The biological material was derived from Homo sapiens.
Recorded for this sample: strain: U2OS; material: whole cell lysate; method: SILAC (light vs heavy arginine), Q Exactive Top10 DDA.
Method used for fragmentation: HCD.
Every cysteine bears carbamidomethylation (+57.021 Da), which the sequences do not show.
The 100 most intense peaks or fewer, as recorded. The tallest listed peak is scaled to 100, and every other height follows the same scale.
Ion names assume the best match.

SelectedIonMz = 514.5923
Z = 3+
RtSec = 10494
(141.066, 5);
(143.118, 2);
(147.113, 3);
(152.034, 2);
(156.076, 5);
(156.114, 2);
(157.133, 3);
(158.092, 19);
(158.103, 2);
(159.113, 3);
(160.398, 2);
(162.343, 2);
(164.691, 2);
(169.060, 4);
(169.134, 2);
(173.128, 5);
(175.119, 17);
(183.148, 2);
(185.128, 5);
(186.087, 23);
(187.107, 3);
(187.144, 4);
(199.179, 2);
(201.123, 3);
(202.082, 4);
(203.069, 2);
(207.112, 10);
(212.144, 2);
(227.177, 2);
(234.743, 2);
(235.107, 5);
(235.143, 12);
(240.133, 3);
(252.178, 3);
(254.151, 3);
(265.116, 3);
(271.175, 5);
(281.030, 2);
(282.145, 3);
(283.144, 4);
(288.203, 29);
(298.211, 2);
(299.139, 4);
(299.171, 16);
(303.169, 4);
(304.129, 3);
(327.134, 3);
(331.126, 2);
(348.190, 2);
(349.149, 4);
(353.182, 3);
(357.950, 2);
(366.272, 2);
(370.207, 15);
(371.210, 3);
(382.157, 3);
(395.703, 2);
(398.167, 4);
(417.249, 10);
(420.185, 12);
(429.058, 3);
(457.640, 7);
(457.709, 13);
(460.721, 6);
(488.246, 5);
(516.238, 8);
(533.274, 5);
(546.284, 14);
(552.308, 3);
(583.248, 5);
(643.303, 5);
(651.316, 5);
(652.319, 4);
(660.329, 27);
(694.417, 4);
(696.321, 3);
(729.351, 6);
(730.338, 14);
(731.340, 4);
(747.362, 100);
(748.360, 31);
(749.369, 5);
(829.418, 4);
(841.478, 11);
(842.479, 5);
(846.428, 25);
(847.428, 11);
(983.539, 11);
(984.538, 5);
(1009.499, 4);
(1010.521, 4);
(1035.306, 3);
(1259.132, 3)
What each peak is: 175.119 (y1), 288.203 (y2), 417.249 (y3), 546.284 (y4), 660.329 (y5), 747.362 (y6), 846.428 (y7), 1009.499 (y8), 186.087 (b2), 299.171 (b3), 370.207 (b4), 533.274 (b5), 643.303 (y5-NH3), 729.351 (y6-H2O), 730.338 (y6-NH3), 169.060 (b2-NH3), 282.145 (b3-NH3), 353.182 (b4-NH3), 516.238 (b5-NH3), 158.092 (a2), 271.175 (a3), 157.133 (int. AI-CO), 159.113 (int. VS-CO), 185.128 (int. AI), 187.107 (int. VS), 202.082 (int. SN), 207.112 (int. AY-CO), 235.107 (int. AY), 299.139 (int. YY-CO), 327.134 (int. YY), 331.126 (int. SNE), 348.190 (int. IAY), 371.210 (b4 iso1), 731.340 (y6-NH3 iso1), 748.360 (y6 iso1), 749.369 (y6 iso2), 847.428 (y7 iso1)
Peptide call: NAIAYYVSNEELR (0.99)
Chemical formula: C68H104N18O23
Measured neutral mass: 1540.755 Da